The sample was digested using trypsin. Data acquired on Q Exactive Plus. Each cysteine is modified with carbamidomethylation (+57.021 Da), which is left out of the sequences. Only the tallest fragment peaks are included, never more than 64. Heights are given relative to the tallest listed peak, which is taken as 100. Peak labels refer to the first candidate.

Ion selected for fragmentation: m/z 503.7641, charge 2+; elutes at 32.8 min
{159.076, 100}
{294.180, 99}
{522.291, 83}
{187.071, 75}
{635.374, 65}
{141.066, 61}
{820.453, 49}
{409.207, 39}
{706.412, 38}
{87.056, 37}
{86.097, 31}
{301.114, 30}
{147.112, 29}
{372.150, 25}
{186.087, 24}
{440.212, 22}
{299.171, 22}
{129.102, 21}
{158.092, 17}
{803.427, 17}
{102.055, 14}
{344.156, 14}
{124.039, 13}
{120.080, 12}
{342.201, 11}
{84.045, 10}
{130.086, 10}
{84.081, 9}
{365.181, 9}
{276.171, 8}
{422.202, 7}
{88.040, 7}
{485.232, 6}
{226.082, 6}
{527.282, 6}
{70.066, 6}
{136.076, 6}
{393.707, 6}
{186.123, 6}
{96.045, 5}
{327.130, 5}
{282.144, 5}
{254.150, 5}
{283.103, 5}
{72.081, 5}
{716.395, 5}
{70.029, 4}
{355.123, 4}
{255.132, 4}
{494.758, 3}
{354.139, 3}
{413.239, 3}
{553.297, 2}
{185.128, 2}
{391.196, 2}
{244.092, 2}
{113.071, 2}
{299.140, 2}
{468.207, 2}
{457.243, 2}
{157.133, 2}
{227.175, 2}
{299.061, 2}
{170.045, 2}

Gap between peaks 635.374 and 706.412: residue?
Gap: 71.038 | Match: alanine (A) | Residue mass: 71.037

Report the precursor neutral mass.
Neutral mass: 1005.514 Da; formula: (m/z − 1.00728) × 2.

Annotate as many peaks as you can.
{"147.112": "y1", "294.180": "y2", "409.207": "y3", "522.291": "y4", "635.374": "y5", "706.412": "y6", "820.453": "y7", "187.071": "b2", "301.114": "b3", "372.150": "b4", "485.232": "b5", "129.102": "y1-H2O", "130.086": "y1-NH3", "276.171": "y2-H2O", "391.196": "y3-H2O", "803.427": "y7-NH3", "283.103": "b3-H2O", "354.139": "b4-H2O", "355.123": "b4-NH3", "468.207": "b5-NH3", "159.076": "a2", "344.156": "a4", "494.758": "p-H2O++", "157.133": "int AI-CO", "158.092": "int NA-CO", "185.128": "int AI", "186.087": "int NA", "226.082": "int EN-H2O", "227.175": "int IL", "244.092": "int EN", "299.171": "int NAI", "342.201": "int ILD", "413.239": "int AILD", "84.045": "imm E-H2O", "84.081": "imm K-NH3", "86.097": "imm L/I", "87.056": "imm N", "88.040": "imm D", "102.055": "imm E", "120.080": "imm F"}

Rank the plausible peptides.
GENAILDFK [secure, 99%]

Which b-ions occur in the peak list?
b2, b3, b4 and b5.

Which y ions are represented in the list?
y1, y2, y3, y4, y5, y6 and y7.

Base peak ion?
At m/z 159.076: a2, corresponding to the first 2 residues (GE), charge 1+, minus CO.

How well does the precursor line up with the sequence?
We calculate m/z 503.7638, so the error is +0.5 ppm.